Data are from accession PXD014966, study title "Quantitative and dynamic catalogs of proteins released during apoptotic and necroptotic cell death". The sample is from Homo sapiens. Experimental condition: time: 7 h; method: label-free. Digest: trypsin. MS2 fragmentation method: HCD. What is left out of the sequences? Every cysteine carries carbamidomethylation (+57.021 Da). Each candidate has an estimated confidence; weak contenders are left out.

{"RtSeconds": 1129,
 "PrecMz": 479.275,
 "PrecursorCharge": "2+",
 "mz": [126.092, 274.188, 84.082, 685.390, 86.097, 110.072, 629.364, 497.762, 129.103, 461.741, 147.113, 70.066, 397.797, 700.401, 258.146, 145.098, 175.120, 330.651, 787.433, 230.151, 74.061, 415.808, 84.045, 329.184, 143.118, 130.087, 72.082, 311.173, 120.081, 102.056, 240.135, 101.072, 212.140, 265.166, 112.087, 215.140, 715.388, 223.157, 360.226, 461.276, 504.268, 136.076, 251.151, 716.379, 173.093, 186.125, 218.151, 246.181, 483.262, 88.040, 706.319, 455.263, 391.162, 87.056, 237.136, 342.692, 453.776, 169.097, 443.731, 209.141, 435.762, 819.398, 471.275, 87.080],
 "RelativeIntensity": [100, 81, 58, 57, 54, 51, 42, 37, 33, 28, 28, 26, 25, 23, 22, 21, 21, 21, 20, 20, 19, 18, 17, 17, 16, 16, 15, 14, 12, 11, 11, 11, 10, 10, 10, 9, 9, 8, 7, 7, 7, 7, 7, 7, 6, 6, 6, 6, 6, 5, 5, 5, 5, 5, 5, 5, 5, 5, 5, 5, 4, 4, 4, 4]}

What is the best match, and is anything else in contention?
SIGALNQVR (confidence 90%)

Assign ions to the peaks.
Imm-V	72.082
Imm-Q-NH3	84.045
Imm-L/I	86.097
Imm-N	87.056
Imm-Q	101.072
Imm-R-NH3	112.087
y1	175.120
a3	230.151
b3-H2O	240.135
b3	258.146
y2	274.188
b4-H2O	311.173
b4	329.184
y8++	435.762
internal LNQV	455.263

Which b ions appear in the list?
b3 and b4.